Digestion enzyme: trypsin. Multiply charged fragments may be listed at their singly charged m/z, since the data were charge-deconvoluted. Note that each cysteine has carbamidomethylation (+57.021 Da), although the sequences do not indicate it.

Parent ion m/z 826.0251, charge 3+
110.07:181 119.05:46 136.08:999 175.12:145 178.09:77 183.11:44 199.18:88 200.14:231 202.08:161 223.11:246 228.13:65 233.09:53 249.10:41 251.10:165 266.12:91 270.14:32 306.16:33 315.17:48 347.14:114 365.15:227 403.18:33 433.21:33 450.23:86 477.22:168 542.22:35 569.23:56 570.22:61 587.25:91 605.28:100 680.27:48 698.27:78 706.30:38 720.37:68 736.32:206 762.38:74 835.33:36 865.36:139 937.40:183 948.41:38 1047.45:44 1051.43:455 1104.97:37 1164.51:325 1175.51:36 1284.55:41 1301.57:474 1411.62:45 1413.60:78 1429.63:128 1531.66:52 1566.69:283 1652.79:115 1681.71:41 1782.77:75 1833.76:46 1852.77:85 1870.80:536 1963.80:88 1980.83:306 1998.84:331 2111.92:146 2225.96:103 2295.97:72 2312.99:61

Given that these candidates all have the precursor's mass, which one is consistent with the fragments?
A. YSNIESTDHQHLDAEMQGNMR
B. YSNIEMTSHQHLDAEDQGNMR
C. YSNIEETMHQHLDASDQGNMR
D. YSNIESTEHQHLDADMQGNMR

It's A: YSNIESTDHQHLDAEMQGNMR. Ion types: b and y; matched: 20 for A, 11 for B, 11 for C and 13 for D.

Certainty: 99%
Labelled peaks:
| m/z | ion |
|---|---|
| 175.12 | y1 |
| 306.16 | y2 |
| 477.22 | y4 |
| 605.28 | y5 |
| 736.32 | y6 |
| 865.36 | y7 |
| 1051.43 | y9 |
| 1164.51 | y10 |
| 1301.57 | y11 |
| 1429.63 | y12 |
| 1566.69 | y13 |
| 1681.71 | y14 |
| 1782.77 | y15 |
| 1998.84 | y17 |
| 2111.92 | y18 |
| 2225.96 | y19 |
| 2312.99 | y20 |
| 251.10 | b2 |
| 365.15 | b3 |
| 1175.51 | b10 |
| 403.18 | y3-NH3 |
| 1284.55 | y11-NH3 |
| 1411.62 | y12-H2O |
| 1852.77 | y16-NH3 |
| 1980.83 | y17-H2O |
| 1104.97 | y19-NH3++ |
| 2295.97 | y20-NH3 |
| 233.09 | b2-H2O |
| 347.14 | b3-H2O |
| 223.11 | a2 |
| 200.14 | int. NI-CO |
| 202.08 | int. SN |
| 228.13 | int. NI |
| 266.12 | int. HQ |
| 315.17 | int. SNI |
| 110.07 | imm H |
| 136.08 | imm Y |